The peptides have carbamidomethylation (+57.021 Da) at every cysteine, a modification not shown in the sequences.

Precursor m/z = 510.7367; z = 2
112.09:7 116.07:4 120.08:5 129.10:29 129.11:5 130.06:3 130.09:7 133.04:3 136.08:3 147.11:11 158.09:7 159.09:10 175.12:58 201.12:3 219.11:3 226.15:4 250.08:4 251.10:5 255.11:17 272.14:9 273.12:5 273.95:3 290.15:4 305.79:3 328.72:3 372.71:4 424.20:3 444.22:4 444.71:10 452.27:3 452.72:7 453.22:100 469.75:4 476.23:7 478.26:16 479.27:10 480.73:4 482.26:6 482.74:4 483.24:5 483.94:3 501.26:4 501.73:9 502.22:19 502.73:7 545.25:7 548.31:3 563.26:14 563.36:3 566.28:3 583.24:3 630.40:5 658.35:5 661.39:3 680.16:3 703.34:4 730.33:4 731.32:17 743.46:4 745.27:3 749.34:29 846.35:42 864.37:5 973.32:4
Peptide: DRWSWDR
Certainty: firm
Precursor mass error: +1.5 ppm
Explained intensity: 61%
Ion assignments:
* 112.09 = imm R-17
* 129.11 = imm R
* 158.09 = y1-17
* 159.09 = imm W
* 175.12 = y1
* 255.11 = b2-17
* 272.14 = b2
* 273.12 = y2-17
* 290.15 = y2
* 444.22 = y6-18^2
* 444.71 = y6-17^2
* 453.22 = y6^2
* 476.23 = y3
* 501.73 = precursor-18^2
* 502.22 = precursor-17^2
* 563.26 = y4
* 731.32 = b5
* 749.34 = y5
* 846.35 = b6

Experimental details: Sample details: run type: standard. Tandem mass spectra were obtained by HCD. Origin: chemical peptide synthesis.